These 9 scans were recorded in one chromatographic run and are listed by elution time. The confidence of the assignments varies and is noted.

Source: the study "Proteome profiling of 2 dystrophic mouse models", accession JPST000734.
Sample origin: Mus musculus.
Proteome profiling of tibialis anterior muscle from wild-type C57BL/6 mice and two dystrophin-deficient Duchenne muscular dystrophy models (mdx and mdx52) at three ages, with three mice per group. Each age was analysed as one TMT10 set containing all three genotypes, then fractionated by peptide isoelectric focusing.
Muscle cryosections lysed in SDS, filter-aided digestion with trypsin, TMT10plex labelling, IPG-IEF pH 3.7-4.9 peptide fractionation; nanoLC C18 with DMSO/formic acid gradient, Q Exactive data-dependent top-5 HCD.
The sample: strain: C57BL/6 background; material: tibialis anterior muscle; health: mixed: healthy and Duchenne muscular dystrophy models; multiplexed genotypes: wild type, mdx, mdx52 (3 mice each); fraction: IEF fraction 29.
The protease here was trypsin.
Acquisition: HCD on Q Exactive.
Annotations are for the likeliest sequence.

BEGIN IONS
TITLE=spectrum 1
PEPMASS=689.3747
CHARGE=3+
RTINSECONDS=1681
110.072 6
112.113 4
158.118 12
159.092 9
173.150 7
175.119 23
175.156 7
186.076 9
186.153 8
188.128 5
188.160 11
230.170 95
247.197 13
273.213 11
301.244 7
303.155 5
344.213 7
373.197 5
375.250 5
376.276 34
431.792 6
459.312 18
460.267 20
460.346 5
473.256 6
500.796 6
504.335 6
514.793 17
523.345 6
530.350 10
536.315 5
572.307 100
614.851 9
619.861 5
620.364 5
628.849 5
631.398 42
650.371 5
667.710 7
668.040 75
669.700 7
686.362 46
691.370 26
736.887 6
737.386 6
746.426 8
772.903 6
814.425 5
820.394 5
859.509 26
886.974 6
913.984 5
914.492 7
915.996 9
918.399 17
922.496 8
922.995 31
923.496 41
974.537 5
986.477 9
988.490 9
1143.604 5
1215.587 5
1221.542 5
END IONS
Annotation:
  376.276 y1
  473.256 b3
  514.793 b6++
  1143.604 b7
  572.307 b7++
  628.849 b8++
  686.362 b9++
  736.887 b10++
  459.312 y2-CH4SO
  530.350 y3-CH4SO
  631.398 y4-CH4SO
  746.426 y5-CH4SO
  859.509 y6-CH4SO
  974.537 y7-CH4SO
  668.040 parent-CH4SO+++
  230.170 intact tag
  737.386 b10++ isotope
Peptide candidates:
#1 [+229.1629]-GDAS[-18.0106]K[+229.1629]EDIDTAM[+15.9949]K[+229.1629] | uncertain, 50%
#2 [+229.1629]-GDASK[+229.1629]E[-18.0106]DIDTAM[+15.9949]K[+229.1629] | outside chance, 25%
#3 [+229.1629]-GD[-18.0106]ASK[+229.1629]EDIDTAM[+15.9949]K[+229.1629] | outside chance, 5%
#4 [+229.1629]-GDASK[+229.1629]ED[-18.0106]IDTAM[+15.9949]K[+229.1629] | outside chance, 5%
Taxon: Mus musculus

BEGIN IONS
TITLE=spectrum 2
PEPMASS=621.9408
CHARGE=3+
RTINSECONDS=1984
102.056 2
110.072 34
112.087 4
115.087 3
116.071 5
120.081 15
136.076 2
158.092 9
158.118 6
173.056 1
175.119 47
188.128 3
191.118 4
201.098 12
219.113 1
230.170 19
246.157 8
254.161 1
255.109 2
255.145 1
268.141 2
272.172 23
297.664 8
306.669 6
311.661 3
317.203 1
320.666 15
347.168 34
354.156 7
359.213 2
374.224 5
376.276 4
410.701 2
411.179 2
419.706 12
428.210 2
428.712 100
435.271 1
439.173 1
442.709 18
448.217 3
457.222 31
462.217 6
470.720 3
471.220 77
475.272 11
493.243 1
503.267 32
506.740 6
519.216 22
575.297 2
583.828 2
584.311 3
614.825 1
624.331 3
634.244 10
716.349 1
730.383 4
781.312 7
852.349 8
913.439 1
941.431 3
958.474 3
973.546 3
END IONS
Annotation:
  175.119 y1
  347.168 y3
  519.216 y5
  634.244 y6
  781.312 y7
  852.349 y8
  317.203 b1
  374.224 b2
  503.267 b3
  320.666 b4++
  442.709 b6++
  941.431 b7
  471.220 b7++
  506.740 b8++
  158.092 y1-NH3
  311.661 b4-H2O++
  462.217 b7-H2O++
  475.272 a3
  913.439 a7
  173.056 internal-DG
  191.118 internal-AF-CO
  219.113 internal-AF
  439.173 internal-HD[-18.0106]FG
  102.056 imm. E
  110.072 imm. H
  112.087 imm. R-NH3
  120.081 imm. F
  230.170 intact tag
Peptide candidates:
#1 [+229.1629]-SGEHD[-18.0106]FGAAFDGDGDR | probable, 85%
#2 something else | outside chance, 15%
Calculated monoisotopic mass: 1862.8023 Da
Precursor mass error: -0.9 ppm
Taxon: Mus musculus
Order taken from the database: D5-F6, G12-D13, G14-D15

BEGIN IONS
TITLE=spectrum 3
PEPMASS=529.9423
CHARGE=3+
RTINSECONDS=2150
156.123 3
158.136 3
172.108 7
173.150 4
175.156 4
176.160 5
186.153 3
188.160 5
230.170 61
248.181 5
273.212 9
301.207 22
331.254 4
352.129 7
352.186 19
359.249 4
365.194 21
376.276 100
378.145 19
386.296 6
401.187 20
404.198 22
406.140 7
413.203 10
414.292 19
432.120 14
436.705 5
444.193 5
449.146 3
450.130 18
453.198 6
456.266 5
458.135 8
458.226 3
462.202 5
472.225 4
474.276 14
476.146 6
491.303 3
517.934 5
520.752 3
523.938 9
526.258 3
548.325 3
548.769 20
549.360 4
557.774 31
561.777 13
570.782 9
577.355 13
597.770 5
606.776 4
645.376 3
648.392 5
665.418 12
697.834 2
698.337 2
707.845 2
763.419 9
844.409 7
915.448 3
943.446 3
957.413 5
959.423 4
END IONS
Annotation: -
Peptide candidates: no reliable match

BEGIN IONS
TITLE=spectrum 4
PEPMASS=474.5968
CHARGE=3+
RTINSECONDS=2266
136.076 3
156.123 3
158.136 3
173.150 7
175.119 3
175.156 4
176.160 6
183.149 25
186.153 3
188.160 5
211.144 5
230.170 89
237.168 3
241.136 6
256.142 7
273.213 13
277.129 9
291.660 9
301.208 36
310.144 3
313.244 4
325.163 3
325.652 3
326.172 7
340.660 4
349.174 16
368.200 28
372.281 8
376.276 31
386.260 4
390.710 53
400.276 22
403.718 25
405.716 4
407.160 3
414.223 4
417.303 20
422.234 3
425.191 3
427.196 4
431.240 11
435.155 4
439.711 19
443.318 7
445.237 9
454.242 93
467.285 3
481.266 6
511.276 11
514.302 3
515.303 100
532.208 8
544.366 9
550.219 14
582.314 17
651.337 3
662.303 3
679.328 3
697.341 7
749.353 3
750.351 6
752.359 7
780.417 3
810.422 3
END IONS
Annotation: -
Peptide candidates: unknown

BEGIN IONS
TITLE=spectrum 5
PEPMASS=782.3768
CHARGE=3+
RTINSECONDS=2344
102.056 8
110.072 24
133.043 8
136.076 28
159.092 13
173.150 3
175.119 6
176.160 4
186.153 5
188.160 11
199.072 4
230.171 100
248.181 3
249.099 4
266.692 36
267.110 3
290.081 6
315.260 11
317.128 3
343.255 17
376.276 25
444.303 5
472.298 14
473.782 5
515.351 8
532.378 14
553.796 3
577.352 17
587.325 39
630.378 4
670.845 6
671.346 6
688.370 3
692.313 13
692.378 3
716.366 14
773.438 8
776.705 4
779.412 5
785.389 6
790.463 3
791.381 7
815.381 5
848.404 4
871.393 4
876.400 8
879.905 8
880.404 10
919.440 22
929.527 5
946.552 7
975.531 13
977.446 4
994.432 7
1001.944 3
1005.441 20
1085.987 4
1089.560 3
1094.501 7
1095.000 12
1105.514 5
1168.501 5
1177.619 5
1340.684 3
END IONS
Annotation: -
Peptide candidates: no reliable match

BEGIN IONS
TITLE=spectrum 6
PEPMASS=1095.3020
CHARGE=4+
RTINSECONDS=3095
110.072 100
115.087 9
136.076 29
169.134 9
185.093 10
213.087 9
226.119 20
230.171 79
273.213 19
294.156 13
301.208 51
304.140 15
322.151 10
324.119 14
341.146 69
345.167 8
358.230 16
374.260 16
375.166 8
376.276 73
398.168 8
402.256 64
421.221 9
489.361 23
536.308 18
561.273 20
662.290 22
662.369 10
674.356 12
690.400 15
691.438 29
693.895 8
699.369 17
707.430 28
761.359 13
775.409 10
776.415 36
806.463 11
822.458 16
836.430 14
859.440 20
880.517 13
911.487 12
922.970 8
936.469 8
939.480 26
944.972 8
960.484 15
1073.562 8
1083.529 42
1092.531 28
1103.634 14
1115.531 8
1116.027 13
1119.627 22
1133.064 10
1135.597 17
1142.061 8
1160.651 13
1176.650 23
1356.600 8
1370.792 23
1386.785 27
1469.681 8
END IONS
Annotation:
  376.276 y1
  489.361 y2
  707.430 y3
  822.458 y4
  1119.627 y7
  1176.650 y8
  1386.785 y10
  693.895 y10++
  301.208 b1
  402.256 b2
  662.369 b4
  776.415 b5
  939.480 b6
  1135.597 b8
  859.440 b13++
  944.972 b15++
  690.400 y3-NH3
  936.469 b15-NH3++
  273.213 a1
  374.260 a2
  911.487 a6
  185.093 internal-PS
  213.087 internal-PD
  226.119 internal-PQ
  304.140 internal-PSH-H2O
  322.151 internal-PSH
  341.146 internal-PQD
  375.166 internal-PYN
  421.221 internal-VPSH
  662.290 internal-PSHPQD
  110.072 imm. H
  136.076 imm. Y
  230.171 intact tag
Peptide candidates:
#1 [+229.1629]-ATPYNYPVPVRDDGNMPDVPSHPQDPLGPSLDW[+31.9898]LK[+229.1629] | uncertain, 40%
#2 something else | uncertain, 60%

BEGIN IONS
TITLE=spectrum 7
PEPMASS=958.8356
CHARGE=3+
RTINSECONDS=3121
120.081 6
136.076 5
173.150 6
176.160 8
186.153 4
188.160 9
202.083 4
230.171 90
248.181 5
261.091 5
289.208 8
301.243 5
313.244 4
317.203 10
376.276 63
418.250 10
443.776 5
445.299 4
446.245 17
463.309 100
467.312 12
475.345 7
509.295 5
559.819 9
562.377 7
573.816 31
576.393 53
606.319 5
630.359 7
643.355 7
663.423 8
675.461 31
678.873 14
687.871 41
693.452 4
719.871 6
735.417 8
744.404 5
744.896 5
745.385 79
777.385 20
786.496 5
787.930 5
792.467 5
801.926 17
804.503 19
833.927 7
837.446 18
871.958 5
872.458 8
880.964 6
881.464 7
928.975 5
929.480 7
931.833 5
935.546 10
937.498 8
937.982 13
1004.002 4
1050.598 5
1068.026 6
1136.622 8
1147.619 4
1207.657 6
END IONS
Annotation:
  376.276 y1
  463.309 y2
  576.393 y3
  675.461 y4
  804.503 y5
  935.546 y6
  1136.622 y8
  1207.657 y9
  317.203 b1
  446.245 b2
  719.871 b8++
  777.385 b9++
  833.927 b10++
  445.299 y2-H2O
  786.496 y5-H2O
  289.208 a1
  418.250 a2
  202.083 internal-SN
  261.091 internal-EM
  230.171 intact tag
Peptide candidates:
#1 [+229.1629]-SEMK[+229.1629]M[+15.9949]EIDDLASNMEVISK[+229.1629] with an M+1 precursor | uncertain, 60%
#2 [+229.1629]-SEM[+15.9949]K[+229.1629]MEIDDLASNMEVISK[+229.1629] with an M+1 precursor | uncertain, 40%
Taxon: Mus musculus

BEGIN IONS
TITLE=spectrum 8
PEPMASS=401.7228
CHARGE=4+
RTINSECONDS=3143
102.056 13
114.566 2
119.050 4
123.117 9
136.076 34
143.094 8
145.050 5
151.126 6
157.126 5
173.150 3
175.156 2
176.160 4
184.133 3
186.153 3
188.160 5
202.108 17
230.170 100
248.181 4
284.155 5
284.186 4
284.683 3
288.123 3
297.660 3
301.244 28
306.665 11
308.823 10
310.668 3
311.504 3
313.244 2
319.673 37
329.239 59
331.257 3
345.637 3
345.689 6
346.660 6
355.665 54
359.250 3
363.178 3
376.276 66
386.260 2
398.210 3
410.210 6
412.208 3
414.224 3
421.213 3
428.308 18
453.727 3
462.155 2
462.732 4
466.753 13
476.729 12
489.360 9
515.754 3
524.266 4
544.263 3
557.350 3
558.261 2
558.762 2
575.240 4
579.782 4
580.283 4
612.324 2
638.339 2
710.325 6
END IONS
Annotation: -
Peptide candidates: none found

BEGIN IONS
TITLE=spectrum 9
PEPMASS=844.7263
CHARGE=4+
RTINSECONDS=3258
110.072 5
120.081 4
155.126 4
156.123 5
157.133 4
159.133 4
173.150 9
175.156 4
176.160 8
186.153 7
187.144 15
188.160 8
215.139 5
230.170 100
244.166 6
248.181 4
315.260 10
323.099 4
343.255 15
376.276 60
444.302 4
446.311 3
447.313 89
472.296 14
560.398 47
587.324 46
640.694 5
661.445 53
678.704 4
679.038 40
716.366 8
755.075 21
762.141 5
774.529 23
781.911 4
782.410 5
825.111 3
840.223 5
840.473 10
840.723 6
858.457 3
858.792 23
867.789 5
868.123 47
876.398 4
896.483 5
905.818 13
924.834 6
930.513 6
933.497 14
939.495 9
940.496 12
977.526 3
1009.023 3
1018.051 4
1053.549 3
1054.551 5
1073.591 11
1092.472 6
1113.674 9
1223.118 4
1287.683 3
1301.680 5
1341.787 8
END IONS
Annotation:
  376.276 y1
  447.313 y2
  560.398 y3
  661.445 y4
  774.529 y5
  1113.674 y8
  1341.787 y10
  762.141 y14+++
  343.255 b1
  472.296 b2
  587.324 b3
  716.366 b4
  876.398 b5
  1092.472 b7
  781.911 b9++
  640.694 b10+++
  1018.051 b11++
  679.038 b11+++
  755.075 b13+++
  825.111 b15+++
  1301.680 b16++
  868.123 b16+++
  905.818 b17+++
  939.495 b18+++
  315.260 a1
  444.302 a2
  840.223 parent-H2O++++
  840.473 parent-NH3++++
  187.144 internal-LT-CO
  215.139 internal-LT
  230.170 intact tag
  782.410 b9++ isotope
  840.723 parent-NH3++++ isotope
Peptide candidates:
#1 [+229.1629]-LEDEC[+57.0215]SELK[+229.1629]K[+229.1629]DIDD[-18.0106]LELTLAK[+229.1629] | favoured, 65%
#2 [+229.1629]-LEDEC[+57.0215]SELK[+229.1629]K[+229.1629]DIDDLE[-18.0106]LTLAK[+229.1629] | outside chance, 10%
#3 [+229.1629]-LEDEC[+57.0215]SELK[+229.1629]K[+229.1629]DID[-18.0106]DLELTLAK[+229.1629] | outside chance, 10%